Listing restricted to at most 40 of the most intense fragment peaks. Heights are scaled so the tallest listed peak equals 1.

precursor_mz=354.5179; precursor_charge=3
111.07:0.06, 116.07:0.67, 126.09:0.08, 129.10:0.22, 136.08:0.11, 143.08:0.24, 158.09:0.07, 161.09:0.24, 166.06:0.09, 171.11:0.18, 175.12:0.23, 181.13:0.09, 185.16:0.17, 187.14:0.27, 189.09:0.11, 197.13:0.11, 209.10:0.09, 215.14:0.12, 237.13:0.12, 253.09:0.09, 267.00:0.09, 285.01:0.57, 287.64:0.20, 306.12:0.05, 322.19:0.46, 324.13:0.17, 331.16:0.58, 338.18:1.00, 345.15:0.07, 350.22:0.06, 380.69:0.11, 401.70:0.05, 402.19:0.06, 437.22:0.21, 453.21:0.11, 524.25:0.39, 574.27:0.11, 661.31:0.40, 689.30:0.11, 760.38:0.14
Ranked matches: {"STLVHADYR": "99%"}
Mods: none
Elemental formula: C46H72N14O15
Calculated mass: 1060.5302 Da
Precursor mass error: +1.6 ppm
Share of listed intensity explained: 53%
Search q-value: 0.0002
Protein: Ecdysteroid 22-phosphate (eck, Q0PCR8)
Organism: Bombyx mori
Observed mass: 1060.532 Da
Explained peaks: 338.18 -> y2+ | 331.16 -> y5++ | 661.31 -> y5+ | 524.25 -> y4+ | 187.14 -> TL-CO internal | 161.09 -> a2+ | 175.12 -> y1+ | 324.13 -> HAD internal | 760.38 -> y6+ | 237.13 -> VH internal | 215.14 -> TL internal | 197.13 -> TL-H2O internal | 453.21 -> y3+ | 380.69 -> y6++ | 136.08 -> imm. Y | 189.09 -> b2+ | 209.10 -> HA internal | 158.09 -> y1-NH3+ | 350.22 -> LVH internal

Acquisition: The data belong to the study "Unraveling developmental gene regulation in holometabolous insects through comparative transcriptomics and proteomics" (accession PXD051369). The sample was sourced from Bombyx mori. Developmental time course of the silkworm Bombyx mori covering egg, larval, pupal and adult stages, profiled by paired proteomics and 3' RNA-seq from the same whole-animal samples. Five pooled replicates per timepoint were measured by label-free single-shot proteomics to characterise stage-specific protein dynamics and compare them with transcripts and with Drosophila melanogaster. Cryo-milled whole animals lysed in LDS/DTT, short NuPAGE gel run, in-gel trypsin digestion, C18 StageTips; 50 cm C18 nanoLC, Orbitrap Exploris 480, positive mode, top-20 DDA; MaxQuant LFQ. Conditions of this sample: material: whole animal; time: egg, freshly laid (white); stage: egg. Proteins were proteolysed with trypsin. Acquisition details: instrument Orbitrap Exploris 480, fragmentation HCD.